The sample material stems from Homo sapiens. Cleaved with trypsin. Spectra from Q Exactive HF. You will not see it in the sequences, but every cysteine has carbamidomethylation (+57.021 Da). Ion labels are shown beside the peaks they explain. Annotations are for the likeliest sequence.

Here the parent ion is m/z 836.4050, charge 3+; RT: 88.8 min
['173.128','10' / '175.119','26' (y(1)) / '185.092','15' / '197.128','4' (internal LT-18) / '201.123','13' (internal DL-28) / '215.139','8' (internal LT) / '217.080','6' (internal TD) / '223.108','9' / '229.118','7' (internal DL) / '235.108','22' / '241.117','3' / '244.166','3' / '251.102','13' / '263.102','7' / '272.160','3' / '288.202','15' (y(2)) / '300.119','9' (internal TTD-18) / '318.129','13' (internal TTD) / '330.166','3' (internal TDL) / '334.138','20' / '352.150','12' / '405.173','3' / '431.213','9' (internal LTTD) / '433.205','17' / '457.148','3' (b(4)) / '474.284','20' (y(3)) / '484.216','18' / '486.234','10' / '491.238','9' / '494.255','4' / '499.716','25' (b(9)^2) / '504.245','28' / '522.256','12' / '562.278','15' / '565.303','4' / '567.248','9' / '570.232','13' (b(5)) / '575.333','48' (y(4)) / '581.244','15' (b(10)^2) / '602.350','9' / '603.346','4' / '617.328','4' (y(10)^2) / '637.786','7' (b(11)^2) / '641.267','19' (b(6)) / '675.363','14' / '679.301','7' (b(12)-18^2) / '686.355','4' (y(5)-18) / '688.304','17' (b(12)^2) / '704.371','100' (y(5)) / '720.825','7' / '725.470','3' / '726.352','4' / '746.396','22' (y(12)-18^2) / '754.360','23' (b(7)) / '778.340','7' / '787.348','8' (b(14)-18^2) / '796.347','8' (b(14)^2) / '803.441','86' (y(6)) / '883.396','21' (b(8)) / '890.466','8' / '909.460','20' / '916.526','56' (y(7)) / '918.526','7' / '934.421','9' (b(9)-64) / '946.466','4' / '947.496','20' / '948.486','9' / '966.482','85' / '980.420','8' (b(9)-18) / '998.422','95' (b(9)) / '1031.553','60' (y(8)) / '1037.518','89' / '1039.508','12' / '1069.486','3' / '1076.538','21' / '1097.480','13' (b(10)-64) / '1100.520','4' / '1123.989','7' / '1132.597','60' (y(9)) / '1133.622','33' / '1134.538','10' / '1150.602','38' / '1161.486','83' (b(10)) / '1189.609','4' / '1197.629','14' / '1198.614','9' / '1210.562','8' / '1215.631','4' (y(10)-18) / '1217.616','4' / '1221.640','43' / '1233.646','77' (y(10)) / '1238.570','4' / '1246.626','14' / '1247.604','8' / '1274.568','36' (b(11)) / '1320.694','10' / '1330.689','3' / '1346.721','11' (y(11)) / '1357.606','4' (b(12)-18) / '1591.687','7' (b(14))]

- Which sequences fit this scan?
  M[+15.9949]GDHLALEDYLTTDLVETWLR [99%]

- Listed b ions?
  b4, b5, b6, b7, b8, b9, b10, b11, b12 and b14.

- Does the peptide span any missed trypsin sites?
  Count: 0.